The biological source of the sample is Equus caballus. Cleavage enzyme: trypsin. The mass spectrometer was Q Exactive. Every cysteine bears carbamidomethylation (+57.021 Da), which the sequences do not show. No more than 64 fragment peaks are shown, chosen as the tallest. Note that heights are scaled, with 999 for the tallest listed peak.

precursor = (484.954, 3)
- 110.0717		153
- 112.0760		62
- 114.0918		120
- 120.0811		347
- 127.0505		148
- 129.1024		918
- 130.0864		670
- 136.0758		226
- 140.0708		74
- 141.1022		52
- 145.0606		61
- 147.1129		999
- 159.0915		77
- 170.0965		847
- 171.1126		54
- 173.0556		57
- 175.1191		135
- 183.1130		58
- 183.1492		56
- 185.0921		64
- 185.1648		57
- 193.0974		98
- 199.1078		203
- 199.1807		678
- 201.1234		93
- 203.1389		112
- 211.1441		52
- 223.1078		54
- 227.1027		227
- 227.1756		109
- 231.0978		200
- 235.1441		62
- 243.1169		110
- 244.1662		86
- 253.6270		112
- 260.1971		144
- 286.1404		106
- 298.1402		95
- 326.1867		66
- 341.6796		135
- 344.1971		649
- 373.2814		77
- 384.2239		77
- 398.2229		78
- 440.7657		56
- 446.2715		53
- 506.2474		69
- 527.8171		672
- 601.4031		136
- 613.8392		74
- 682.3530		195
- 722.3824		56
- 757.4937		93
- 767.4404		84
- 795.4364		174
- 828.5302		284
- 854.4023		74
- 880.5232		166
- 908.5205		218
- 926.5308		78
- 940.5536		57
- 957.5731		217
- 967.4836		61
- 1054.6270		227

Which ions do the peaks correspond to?
y1 at 147.11, y2 at 260.20, y3 at 373.28, y6 at 757.49, y7 at 828.53, y8 at 957.57, y9 at 1054.63, y9²⁺ at 527.82, y11²⁺ at 613.84, b2 at 227.18, y1-H2O at 129.10, y1-NH3 at 130.09, y8-NH3 at 940.55, a2 at 199.18, LGD internal at 286.14, PEA internal at 298.14, PEALRD internal at 682.35

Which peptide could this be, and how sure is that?
ILGDPEALRDLLK
Assignment confidence: 99%

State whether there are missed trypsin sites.
n = 1; after R9.